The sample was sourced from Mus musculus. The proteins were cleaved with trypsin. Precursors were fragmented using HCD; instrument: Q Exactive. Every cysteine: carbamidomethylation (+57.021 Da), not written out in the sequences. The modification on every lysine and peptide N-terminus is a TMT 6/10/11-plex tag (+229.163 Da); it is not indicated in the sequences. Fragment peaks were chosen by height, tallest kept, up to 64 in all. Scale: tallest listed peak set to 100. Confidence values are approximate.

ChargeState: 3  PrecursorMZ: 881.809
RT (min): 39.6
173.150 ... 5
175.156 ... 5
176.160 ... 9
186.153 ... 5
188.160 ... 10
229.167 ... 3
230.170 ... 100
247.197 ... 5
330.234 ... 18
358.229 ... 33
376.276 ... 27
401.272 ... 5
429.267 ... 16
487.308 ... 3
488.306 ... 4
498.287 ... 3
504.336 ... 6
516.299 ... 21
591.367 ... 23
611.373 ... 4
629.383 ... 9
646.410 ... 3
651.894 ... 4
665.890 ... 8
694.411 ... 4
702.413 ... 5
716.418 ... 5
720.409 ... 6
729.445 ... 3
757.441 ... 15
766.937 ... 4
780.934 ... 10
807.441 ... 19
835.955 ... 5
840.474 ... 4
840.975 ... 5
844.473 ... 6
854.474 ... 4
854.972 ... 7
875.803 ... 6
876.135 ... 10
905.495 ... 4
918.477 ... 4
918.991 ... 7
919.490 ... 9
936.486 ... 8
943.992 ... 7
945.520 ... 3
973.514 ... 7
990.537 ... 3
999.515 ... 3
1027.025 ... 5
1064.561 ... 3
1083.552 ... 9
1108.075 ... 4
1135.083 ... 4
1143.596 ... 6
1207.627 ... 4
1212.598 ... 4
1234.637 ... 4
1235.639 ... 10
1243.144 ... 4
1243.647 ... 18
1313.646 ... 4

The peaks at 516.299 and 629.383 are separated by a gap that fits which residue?
The observed gap, 113.084, agrees with the residue mass of leucine or isoleucine (L/I), 113.084.

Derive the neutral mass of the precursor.
(m/z − 1.00728) × 3 = 2642.405 Da.

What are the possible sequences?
{"QASLQSEKTEFESESQK": "99%"}

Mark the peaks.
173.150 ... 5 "?"
175.156 ... 5 "?"
176.160 ... 9 "?"
186.153 ... 5 "?"
188.160 ... 10 "?"
229.167 ... 3 "?"
230.170 ... 100 "cleaved tag"
247.197 ... 5 "?"
330.234 ... 18 "a1"
358.229 ... 33 "b1"
376.276 ... 27 "y1"
401.272 ... 5 "a2"
429.267 ... 16 "b2"
487.308 ... 3 "y2-NH3"
488.306 ... 4 "a3"
498.287 ... 3 "b3-H2O"
504.336 ... 6 "y2"
516.299 ... 21 "b3"
591.367 ... 23 "y3"
611.373 ... 4 "b4-H2O"
629.383 ... 9 "b4"
646.410 ... 3 "?"
651.894 ... 4 "?"
665.890 ... 8 "b8^2"
694.411 ... 4 "?"
702.413 ... 5 "?"
716.418 ... 5 "b9^2"
720.409 ... 6 "y4"
729.445 ... 3 "a5"
757.441 ... 15 "b5"
766.937 ... 4 "?"
780.934 ... 10 "b10^2"
807.441 ... 19 "y5"
835.955 ... 5 "y10^2"
840.474 ... 4 "?"
840.975 ... 5 "?"
844.473 ... 6 "b6"
854.474 ... 4 "b11^2"
854.972 ... 7 "b11^2 M+1"
875.803 ... 6 "p-H2O^3"
876.135 ... 10 "p-NH3^3"
905.495 ... 4 "?"
918.477 ... 4 "y6-H2O"
918.991 ... 7 "b12^2"
919.490 ... 9 "b12^2 M+1"
936.486 ... 8 "y6"
943.992 ... 7 "y12^2"
945.520 ... 3 "a7"
973.514 ... 7 "b7"
990.537 ... 3 "?"
999.515 ... 3 "y13-NH3^2"
1027.025 ... 5 "b14^2"
1064.561 ... 3 "y14^2"
1083.552 ... 9 "y7"
1108.075 ... 4 "y15^2"
1135.083 ... 4 "y16-NH3^2"
1143.596 ... 6 "y16^2"
1207.627 ... 4 "?"
1212.598 ... 4 "y8"
1234.637 ... 4 "?"
1235.639 ... 10 "?"
1243.144 ... 4 "?"
1243.647 ... 18 "?"
1313.646 ... 4 "y9"

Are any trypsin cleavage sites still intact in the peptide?
Count: 1. Location: after K8.